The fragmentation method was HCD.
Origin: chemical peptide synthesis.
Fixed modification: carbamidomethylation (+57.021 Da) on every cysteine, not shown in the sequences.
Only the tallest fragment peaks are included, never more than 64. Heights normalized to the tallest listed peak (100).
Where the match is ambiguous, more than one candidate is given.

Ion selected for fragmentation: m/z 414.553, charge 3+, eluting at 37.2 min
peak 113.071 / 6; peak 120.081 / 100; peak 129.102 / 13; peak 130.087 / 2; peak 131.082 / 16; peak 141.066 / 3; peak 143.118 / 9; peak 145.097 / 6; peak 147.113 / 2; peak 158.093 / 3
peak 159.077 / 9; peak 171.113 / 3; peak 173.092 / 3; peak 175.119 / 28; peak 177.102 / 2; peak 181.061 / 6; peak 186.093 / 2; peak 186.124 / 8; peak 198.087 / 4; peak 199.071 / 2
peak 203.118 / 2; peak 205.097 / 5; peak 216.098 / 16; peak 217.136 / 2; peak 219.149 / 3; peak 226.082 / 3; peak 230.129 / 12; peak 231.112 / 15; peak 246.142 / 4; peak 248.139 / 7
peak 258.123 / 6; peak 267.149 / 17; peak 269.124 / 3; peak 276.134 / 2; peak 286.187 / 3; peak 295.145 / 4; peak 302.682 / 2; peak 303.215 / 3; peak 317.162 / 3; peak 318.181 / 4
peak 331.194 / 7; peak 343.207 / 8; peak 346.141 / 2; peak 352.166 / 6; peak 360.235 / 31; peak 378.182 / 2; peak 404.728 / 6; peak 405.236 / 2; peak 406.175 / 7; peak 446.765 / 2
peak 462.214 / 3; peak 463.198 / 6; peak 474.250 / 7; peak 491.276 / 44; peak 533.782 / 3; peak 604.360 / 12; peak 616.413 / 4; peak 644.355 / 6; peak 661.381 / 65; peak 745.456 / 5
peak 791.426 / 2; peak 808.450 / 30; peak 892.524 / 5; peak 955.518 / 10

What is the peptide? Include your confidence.
  ASQFFGLMGKR, probability 99%

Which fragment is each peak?
120.08,imm(F)
131.08,a2
141.07,b2-H2O
143.12,int GL-CO
158.09,y1-NH3
159.08,b2
171.11,int GL
175.12,y1
177.10,int FG-CO
186.12,int GK
198.09,int SQ-H2O
205.10,int FG
216.10,int SQ
246.14,y4^2
248.14,int QF-CO
267.15,int FF-CO
269.12,b3-H2O
276.13,int QF
286.19,y2-NH3
295.15,int FF
302.68,y5^2
303.22,y2
317.16,int MGK
318.18,int FGL
331.19,y6^2
343.21,y3-NH3
352.17,int FFG
360.24,y3
404.73,y7^2
474.25,y4-NH3
491.28,y4
533.78,y9-NH3^2
604.36,y5
644.36,y6-NH3
661.38,y6
791.43,y7-NH3
808.45,y7
955.52,y8